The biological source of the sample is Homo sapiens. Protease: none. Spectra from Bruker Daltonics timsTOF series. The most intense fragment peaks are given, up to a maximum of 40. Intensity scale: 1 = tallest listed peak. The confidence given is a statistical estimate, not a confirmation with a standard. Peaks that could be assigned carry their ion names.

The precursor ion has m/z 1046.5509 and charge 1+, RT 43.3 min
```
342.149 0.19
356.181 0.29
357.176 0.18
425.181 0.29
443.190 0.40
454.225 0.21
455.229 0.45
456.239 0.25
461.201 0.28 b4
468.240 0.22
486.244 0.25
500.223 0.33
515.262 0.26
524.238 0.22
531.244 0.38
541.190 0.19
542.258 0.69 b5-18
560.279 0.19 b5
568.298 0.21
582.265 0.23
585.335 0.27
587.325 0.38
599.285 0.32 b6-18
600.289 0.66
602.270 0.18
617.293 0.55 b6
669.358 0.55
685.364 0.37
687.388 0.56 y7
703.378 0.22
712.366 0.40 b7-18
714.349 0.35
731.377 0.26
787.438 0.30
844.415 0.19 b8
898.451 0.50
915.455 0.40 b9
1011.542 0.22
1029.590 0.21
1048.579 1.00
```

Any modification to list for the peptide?
No reportable modification.

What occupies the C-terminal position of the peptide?
L/I (leucine or isoleucine).

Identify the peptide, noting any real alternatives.
EVMTVGINAI [99%]